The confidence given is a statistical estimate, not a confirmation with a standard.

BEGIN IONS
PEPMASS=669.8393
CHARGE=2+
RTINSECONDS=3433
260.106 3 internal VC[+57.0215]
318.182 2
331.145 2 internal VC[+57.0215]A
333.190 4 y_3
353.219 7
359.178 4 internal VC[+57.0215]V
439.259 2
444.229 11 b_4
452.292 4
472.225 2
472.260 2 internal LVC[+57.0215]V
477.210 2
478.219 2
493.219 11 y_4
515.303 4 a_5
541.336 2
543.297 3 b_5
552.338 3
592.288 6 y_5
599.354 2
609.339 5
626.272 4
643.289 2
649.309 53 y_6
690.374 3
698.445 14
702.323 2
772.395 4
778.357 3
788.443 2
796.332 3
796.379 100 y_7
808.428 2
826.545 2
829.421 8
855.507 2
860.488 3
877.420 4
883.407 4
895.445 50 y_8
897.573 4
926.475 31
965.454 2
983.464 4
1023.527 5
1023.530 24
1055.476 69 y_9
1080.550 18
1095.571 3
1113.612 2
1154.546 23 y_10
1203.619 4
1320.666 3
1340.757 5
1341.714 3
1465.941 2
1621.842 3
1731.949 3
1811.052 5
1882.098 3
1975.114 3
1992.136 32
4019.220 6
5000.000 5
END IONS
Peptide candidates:
1) ALVC[+57.0215]VFGVC[+57.0215]ASR - 99%
Monoisotopic mass: 1337.6584 Da | Mass error: +4.2 ppm | Matched intensity: 57% | Backbone bonds with an ion: 8 of 11 | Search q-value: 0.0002

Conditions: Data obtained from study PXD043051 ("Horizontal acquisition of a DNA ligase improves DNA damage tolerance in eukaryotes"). The sample under study is from Adineta vaga. The sample: material: whole animal soluble protein extract. Peptides were generated by digestion with trypsin. Run on timsTOF Pro.